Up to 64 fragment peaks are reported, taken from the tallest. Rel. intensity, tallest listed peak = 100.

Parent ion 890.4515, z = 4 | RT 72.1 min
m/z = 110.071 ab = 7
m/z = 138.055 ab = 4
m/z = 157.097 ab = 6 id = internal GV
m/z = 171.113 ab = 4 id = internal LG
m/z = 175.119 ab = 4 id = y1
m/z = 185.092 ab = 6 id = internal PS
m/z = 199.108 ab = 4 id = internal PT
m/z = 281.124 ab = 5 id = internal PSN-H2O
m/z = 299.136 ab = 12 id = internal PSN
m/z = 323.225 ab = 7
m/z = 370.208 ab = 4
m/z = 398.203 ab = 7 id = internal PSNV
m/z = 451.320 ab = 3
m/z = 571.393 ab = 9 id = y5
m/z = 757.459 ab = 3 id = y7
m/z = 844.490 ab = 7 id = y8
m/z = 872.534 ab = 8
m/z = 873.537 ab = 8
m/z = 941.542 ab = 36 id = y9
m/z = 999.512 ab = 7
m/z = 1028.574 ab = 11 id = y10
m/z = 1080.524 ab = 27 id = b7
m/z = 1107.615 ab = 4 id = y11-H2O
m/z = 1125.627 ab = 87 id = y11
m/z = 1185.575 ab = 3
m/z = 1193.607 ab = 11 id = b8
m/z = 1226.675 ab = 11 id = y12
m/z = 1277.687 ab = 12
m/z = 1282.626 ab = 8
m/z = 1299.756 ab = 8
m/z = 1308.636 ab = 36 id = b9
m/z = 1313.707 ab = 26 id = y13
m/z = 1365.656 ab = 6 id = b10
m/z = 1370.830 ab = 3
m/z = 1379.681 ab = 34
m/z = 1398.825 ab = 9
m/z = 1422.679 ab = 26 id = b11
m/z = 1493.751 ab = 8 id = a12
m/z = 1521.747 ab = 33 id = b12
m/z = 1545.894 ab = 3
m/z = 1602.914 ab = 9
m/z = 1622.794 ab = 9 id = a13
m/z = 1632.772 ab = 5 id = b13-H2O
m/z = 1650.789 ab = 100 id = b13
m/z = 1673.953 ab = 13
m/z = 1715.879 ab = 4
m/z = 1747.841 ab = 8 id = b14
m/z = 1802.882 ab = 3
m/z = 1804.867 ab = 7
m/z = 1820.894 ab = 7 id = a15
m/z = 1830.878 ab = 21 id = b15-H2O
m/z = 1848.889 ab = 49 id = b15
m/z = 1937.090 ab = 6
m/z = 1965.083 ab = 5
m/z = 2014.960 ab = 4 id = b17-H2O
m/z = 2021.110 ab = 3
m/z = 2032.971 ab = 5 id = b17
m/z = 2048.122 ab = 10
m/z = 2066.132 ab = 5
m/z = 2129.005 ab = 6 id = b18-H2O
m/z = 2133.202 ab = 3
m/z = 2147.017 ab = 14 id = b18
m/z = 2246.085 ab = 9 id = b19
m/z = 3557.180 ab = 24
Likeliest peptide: (+304.21)-RDTSSNDIN(+0.98)GGVEPTPSNVSTPSPSADLLGLR
Probability: 0.99
Lower-ranked matches: -
Modifications: a TMTpro tag on the N-terminus and deamidation on N9 | Formula: C142[13C]7H245N41[15N]2O57 | Calculated monoisotopic mass: 3557.7770 Da | Precursor mass error: -0.0 ppm | Explained intensity: 74% | Backbone bonds with an ion: 20 of 31 | Protein match: AP-2 complex subunit alpha (Ap2a1, A0A8I6A4J2) | Protein's organism: Rattus norvegicus | Observed mass: 3557.777 Da | Order not fixed by the main ion series: R1-D7, P16-S17, A26-D27, L28-L31

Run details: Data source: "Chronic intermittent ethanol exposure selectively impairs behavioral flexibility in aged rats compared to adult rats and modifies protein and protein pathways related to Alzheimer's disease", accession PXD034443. Source organism: Rattus norvegicus. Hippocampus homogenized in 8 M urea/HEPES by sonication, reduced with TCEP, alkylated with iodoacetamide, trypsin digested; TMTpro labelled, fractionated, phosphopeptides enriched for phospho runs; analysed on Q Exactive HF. Recorded for this sample: material: hippocampus; time: aged (70 weeks old at start); tmt mix: ethanol gavage and water gavage rats; fraction: 15. For digestion, trypsin was used. Recorded on Q Exactive HF.